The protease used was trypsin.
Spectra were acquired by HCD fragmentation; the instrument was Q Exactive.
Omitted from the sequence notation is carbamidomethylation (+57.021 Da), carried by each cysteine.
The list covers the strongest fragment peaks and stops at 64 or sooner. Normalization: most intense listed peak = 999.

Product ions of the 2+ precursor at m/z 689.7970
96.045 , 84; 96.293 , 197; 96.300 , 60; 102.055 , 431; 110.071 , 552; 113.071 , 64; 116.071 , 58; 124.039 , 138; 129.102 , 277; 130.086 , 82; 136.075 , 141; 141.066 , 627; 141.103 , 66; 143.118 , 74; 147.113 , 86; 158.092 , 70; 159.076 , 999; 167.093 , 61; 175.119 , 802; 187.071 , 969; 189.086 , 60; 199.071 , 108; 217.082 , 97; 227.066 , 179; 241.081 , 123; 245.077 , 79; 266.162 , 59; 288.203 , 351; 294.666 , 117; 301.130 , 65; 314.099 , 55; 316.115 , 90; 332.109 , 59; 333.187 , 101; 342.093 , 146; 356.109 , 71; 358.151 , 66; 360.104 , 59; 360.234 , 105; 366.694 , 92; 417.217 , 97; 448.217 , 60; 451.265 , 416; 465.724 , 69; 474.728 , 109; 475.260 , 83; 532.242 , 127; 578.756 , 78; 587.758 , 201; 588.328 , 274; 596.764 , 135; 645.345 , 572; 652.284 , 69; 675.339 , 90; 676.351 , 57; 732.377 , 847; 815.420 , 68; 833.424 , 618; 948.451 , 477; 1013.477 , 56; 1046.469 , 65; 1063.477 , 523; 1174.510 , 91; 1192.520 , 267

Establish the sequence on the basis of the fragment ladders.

The 2+ precursor ion, m/z 689.7970, has neutral mass 1377.579 Da.

Stepping through the y ions from the C-terminus, beginning from water plus a proton (19.018):
y1 175.119: +156.101 = R
y2 288.203: +113.084 = L/I
y3 451.265: +163.062 = Y
y4 588.328: +137.063 = H
y5 645.345: +57.017 = G
y6 732.377: +87.032 = S
y7 833.424: +101.047 = T
y8 948.451: +115.027 = D
y9 1063.477: +115.026 = D
y10 1192.520: +129.043 = E
Gap from the last y ion to MH+: 186.07 = a gap consistent with W, or A + D, or E + G

b ions read from the N-terminal end; the starting point is a proton (1.007):
b? 187.071: +186.064 = a gap consistent with W, or A + D, or E + G
b? 316.115: +129.044 = E

Together the steps give [186.064]EDDTSGHYLR, with each open stretch written as its mass. L = Leu or Ile.

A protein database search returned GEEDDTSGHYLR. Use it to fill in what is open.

GE weighs 186.064, for the gap of 186.064.
The peptide's calculated mass is 1377.580 Da.

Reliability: near certain, 99%
Interpreted peaks: 175.119 (y1), 288.203 (y2), 451.265 (y3), 588.328 (y4), 645.345 (y5), 732.377 (y6), 366.694 (y6++), 833.424 (y7), 417.217 (y7++), 948.451 (y8), 474.728 (y8++), 1063.477 (y9), 532.242 (y9++), 1192.520 (y10), 596.764 (y10++), 187.071 (b2), 316.115 (b3), 158.092 (y1-NH3), 815.420 (y7-H2O), 465.724 (y8-H2O++), 1174.510 (y10-H2O), 587.758 (y10-H2O++), 652.284 (y11-H2O++), 159.076 (a2), 189.086 (int. TS), 199.071 (int. DT-H2O), 217.082 (int. DT), 227.066 (int. ED-H2O), 245.077 (int. ED), 301.130 (int. HY), 314.099 (int. DDT-H2O), 332.109 (int. DDT), 342.093 (int. EDD-H2O), 358.151 (int. GHY), 360.104 (int. EDD), 102.055 (E immonium), 110.071 (H immonium), 136.075 (Y immonium)